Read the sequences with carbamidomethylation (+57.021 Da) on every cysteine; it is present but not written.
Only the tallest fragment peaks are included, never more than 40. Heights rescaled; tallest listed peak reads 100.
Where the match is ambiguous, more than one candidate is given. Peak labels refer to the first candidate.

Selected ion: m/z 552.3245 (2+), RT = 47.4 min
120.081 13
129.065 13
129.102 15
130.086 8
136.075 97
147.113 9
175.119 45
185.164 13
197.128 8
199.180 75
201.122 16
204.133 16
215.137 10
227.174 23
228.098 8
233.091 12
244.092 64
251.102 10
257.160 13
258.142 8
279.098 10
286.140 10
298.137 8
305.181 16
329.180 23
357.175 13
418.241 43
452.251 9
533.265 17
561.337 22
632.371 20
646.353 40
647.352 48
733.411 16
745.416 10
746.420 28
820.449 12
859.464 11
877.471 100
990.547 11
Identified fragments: y9+ 877.471 | a2+ 199.180 | y1+ 175.119 | b2+ 227.174 | y5+ 561.337 | y6+ 632.371 | y7+ 733.411 | y2-NH3+ 257.160 | y8+ 820.449 | y9-H2O+ 859.464 | y10+ 990.547 | internal LGS 258.142
Peptide: LLGSTASSIVR, probability 0.99
Mass error: -0.2 ppm; Share of listed intensity explained: 38%; Protein match: Universal stress protein (PMI1954, B4F0H2); Protein positions: 125-135; Taxon: Proteus mirabilis; Observed mass: 1102.634 Da; Order not shown by the fragments: S7-V10

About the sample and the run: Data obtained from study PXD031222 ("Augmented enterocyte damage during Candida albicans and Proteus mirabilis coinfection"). The study's record names Candida albicans and Proteus mirabilis HI4320. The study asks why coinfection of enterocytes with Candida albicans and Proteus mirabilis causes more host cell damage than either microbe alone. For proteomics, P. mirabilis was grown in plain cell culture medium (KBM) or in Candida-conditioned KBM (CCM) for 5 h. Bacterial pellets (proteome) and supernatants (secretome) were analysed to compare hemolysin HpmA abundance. Sample details: strain: HI4320; medium: KBM cell culture medium; treatment: none (unconditioned medium); time: 5 h. Protease for the digest: trypsin. Instrument used: Q Exactive HF.